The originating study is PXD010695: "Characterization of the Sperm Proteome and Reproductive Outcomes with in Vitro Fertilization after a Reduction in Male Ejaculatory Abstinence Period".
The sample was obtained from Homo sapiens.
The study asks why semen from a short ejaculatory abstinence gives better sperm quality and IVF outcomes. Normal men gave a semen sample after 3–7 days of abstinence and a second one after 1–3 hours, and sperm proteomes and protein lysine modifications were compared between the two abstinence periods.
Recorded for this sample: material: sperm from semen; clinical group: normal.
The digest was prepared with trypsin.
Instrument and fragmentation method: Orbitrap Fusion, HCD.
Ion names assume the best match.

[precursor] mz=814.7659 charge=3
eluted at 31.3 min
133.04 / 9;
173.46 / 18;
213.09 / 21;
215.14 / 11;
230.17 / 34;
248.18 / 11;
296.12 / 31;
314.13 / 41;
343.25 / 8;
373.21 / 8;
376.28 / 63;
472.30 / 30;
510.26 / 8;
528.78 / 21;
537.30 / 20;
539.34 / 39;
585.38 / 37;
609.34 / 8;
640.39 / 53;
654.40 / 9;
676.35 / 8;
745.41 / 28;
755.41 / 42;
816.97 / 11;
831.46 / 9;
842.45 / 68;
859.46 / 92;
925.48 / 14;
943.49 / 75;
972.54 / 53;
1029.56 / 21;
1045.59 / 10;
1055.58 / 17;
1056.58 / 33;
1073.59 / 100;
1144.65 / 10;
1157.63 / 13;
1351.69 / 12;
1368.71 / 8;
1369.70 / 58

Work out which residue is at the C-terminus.
That is lysine (K).

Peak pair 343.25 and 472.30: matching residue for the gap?
Gap: 129.05 | Match: glutamate (E) | Residue mass: 129.04

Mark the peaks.
* 133.04 = immonium C(cam)
* 213.09 = int PD
* 215.14 = int LT
* 230.17 = tag ion
* 296.12 = int TPD-H2O
* 314.13 = int TPD
* 343.25 = b1+
* 376.28 = y1+
* 472.30 = b2+
* 539.34 = y2+
* 585.38 = b3+
* 640.39 = y3+
* 676.35 = y10-H2O++
* 745.41 = b4+
* 755.41 = y4+
* 831.46 = a5+
* 842.45 = y5+
* 859.46 = b5+
* 925.48 = y6-H2O+
* 943.49 = y6+
* 972.54 = b6+
* 1045.59 = a7+
* 1055.58 = b7-H2O+
* 1056.58 = y7+
* 1073.59 = b7+
* 1157.63 = y8+
* 1351.69 = y10-H2O+
* 1368.71 = b10-H2O+
* 1369.70 = y10+

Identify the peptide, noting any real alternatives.
(tmt)-LEIC(cam)NLTPDTLTSDTYK(tmt) (confidence 99%)

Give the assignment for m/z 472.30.
The peak at m/z 472.30 is assigned to b2+, which represents the first 2 residues (LE), charge 1+.

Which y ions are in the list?
y1, y2, y3, y4, y5, y6, y7, y8 and y10.

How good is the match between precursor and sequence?
The mass error is -0.3 ppm, as the calculated m/z is 814.7661.

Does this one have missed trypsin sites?
It has none.